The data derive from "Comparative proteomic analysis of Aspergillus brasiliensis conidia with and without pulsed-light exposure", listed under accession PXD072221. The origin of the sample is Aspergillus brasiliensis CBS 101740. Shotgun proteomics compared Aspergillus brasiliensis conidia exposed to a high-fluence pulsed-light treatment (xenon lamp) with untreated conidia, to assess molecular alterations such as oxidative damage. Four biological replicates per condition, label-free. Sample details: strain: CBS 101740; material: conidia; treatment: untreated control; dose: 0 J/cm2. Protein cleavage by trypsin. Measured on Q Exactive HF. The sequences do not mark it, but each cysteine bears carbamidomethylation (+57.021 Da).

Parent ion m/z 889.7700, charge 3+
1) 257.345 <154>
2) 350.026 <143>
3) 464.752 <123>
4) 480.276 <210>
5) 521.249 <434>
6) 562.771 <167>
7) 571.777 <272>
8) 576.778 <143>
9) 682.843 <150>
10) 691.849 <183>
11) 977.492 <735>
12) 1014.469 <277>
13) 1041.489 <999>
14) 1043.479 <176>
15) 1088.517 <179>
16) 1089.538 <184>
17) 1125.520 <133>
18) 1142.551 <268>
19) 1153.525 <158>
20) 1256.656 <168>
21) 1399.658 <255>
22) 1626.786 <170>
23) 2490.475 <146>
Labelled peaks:
| m/z | ion |
|---|---|
| 480.276 | y4 |
| 1041.489 | y9 |
| 521.249 | y9^2 |
| 1014.469 | b9 |
| 1142.551 | b10 +Q |
| 571.777 | b10^2 |
| 1399.658 | b13 +LSG |
| 1626.786 | b15 +VQ |
| 977.492 | y9-CH4SO |
| 1089.538 | y20-H2O^2 |
| 1125.520 | b10-NH3 |
| 562.771 | b10-H2O^2 |
Peptide matches:
1) QDDLARDTVQLSGVQPM[Oxidation]TTDYGIK (60%)